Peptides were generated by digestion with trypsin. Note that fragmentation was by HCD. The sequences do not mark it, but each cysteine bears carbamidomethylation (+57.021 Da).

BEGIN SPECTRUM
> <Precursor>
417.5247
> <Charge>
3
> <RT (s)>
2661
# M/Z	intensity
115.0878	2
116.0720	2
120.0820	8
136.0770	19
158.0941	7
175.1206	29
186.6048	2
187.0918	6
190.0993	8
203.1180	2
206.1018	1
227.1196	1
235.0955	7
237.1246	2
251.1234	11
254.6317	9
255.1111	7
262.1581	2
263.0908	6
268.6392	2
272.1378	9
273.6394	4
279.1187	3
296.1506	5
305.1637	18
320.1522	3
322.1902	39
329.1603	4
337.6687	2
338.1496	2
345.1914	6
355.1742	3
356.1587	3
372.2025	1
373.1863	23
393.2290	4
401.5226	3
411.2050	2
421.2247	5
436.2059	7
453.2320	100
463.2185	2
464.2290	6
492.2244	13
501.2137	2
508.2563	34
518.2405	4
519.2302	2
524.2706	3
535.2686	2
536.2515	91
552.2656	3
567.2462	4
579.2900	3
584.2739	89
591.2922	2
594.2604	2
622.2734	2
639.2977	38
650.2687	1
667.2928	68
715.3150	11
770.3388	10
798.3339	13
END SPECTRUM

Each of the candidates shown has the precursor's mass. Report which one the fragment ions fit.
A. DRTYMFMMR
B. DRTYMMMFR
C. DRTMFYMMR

DRTYMMMFR, listed as B. Matched b and y ions per candidate: 8 for A, 11 for B and 4 for C.

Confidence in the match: 99%
Identified fragments:
175.1206 → y1
322.1902 → y2
453.2320 → y3
227.1196 → y3^2+
584.2739 → y4
715.3150 → y5
272.1378 → b2
373.1863 → b3
536.2515 → b4
667.2928 → b5
798.3339 → b6
158.0941 → y1-17
305.1637 → y2-17
436.2059 → y3-17
567.2462 → y4-17
255.1111 → b2-17
355.1742 → b3-18
356.1587 → b3-17
518.2405 → b4-18
650.2687 → b5-17
345.1914 → a3
508.2563 → a4
639.2977 → a5
770.3388 → a6
235.0955 → int. MM-28
251.1234 → int. MF-28
263.0908 → int. MM
279.1187 → int. MF
421.2247 → int. RTY
552.2656 → int. RTYM
120.0820 → imm F
136.0770 → imm Y